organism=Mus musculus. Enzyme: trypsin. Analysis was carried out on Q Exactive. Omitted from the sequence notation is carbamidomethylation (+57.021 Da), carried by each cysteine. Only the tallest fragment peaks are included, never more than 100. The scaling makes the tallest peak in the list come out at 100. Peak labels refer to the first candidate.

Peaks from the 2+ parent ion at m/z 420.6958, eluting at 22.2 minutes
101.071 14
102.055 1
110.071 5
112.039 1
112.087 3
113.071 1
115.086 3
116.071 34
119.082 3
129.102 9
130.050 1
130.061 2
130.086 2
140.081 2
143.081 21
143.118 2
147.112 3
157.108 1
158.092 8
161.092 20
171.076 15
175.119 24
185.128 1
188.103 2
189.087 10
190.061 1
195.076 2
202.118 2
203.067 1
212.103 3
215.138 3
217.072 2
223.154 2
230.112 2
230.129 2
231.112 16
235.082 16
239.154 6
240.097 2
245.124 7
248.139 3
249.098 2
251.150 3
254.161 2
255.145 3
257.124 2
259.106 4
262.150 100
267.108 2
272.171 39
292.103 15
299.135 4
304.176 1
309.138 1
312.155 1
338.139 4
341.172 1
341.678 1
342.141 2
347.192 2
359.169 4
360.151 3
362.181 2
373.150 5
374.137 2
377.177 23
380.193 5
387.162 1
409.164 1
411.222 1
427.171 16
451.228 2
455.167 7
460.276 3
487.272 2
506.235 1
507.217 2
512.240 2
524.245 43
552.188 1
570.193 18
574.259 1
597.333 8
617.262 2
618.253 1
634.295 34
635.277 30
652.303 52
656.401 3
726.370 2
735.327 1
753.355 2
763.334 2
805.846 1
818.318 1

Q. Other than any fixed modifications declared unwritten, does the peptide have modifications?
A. No, there is none to report.

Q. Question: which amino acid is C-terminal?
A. Residue: arginine (R).

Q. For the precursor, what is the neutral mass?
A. Computed: 839.377 Da. Method: (m/z − 1.00728) × 2.

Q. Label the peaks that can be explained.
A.
175.12	y1
262.15	y2
377.18	y3
524.25	y4
652.30	y5
753.36	y6
189.09	b2
157.11	y1-H2O
158.09	y1-NH3
245.12	y2-NH3
359.17	y3-H2O
360.15	y3-NH3
506.24	y4-H2O
507.22	y4-NH3
634.30	y5-H2O
635.28	y5-NH3
171.08	b2-H2O
299.14	b3-H2O
161.09	a2
202.12	TQ-CO internal
203.07	DS internal
212.10	TQ-H2O internal
230.11	TQ internal
101.07	Q immonium
112.09	R-NH3 immonium

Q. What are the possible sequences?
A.
1) STQFDSR	almost certain, 99%

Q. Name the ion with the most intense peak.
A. That peak, m/z 262.150, is y2: the last 2 residues (SR), charge 1+.